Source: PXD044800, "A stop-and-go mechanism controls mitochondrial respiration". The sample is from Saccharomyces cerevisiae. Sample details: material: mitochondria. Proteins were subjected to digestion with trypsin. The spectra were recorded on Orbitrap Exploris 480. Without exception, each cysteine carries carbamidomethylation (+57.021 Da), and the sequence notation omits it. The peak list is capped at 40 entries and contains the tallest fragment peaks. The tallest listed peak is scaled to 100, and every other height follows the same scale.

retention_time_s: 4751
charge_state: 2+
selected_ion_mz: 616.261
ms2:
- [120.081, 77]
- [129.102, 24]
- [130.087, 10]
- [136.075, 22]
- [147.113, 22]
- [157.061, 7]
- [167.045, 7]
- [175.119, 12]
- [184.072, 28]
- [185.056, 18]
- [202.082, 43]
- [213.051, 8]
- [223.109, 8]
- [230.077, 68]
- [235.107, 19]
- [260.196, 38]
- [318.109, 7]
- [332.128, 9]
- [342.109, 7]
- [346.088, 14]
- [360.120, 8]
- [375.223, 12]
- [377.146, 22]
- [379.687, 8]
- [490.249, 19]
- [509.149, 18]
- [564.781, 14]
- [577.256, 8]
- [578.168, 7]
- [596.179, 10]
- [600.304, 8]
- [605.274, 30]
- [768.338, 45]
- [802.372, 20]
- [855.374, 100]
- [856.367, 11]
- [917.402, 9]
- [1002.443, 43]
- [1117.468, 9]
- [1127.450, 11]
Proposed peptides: {"NDFSYDDDLK": "99%"}
Source protein: Small ribosomal subunit protein mS29 (RSM23, Q01163)
Position in protein: 188-197
Species: Saccharomyces cerevisiae
Neutral mass: 1230.507 Da
Interpreted peaks: {"855.374": "y7", "120.081": "F immonium", "230.077": "b2", "768.338": "y6", "1002.443": "y8", "202.082": "a2", "260.196": "y2", "605.274": "y5", "129.102": "y1-H2O", "136.075": "Y immonium", "147.113": "y1", "377.146": "b3", "490.249": "y4", "235.107": "int(FS)", "509.149": "int(YDDD)", "346.088": "int(DDD)", "375.223": "y3", "130.087": "y1-NH3", "1117.468": "y9", "360.120": "b3-NH3", "213.051": "b2-NH3"}